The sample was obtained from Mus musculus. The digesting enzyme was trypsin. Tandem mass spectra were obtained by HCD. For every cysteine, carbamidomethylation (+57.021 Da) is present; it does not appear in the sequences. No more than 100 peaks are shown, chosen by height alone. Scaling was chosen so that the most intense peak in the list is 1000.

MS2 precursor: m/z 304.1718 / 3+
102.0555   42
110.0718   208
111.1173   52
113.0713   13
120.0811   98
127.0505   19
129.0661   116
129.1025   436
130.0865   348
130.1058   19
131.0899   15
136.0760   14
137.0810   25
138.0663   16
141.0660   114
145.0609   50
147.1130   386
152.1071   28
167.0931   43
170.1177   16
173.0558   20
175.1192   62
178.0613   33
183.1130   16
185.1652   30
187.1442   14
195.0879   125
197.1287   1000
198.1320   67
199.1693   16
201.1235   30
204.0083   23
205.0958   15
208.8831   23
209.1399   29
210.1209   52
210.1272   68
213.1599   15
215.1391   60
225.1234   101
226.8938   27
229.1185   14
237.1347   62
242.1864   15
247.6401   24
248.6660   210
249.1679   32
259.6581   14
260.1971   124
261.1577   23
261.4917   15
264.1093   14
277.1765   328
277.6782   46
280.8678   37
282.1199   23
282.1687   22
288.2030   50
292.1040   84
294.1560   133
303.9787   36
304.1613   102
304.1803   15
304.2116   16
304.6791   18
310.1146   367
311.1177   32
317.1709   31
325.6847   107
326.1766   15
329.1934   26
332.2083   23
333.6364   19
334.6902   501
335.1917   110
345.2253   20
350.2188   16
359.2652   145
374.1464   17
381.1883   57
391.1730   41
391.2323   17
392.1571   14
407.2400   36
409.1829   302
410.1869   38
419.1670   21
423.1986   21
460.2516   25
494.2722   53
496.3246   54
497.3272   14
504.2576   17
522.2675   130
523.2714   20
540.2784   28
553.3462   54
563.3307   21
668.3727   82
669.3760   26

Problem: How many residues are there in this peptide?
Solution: 8 residues long.

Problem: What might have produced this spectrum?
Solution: ELDGHVLK
Conf.: 99%

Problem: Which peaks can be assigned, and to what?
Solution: 102.0555 = a1; 110.0718 = imm(H); 129.1025 = y1-H2O; 130.0865 = y1-NH3; 130.1058 = y1-H2O M+1; 131.0899 = y1-NH3 M+1; 147.1130 = y1; 215.1391 = a2; 225.1234 = b2-H2O; 242.1864 = y2-H2O; 248.6660 = y4++; 249.1679 = y4++ M+1; 260.1971 = y2; 261.1577 = y7+++; 261.4917 = y7+++ M+1; 277.1765 = y5++; 277.6782 = y5++ M+1; 294.1560 = int(GHV); 310.1146 = int(DGH); 311.1177 = int(DGH) M+1; 325.6847 = y6-H2O++; 326.1766 = y6-NH3++; 334.6902 = y6++; 335.1917 = y6++ M+1; 350.2188 = int(HVL); 359.2652 = y3; 391.2323 = y7++; 407.2400 = int(GHVL); 409.1829 = int(DGHV); 410.1869 = int(DGHV) M+1; 423.1986 = int(LDGH); 496.3246 = y4; 497.3272 = y4 M+1; 553.3462 = y5; 668.3727 = y6; 669.3760 = y6 M+1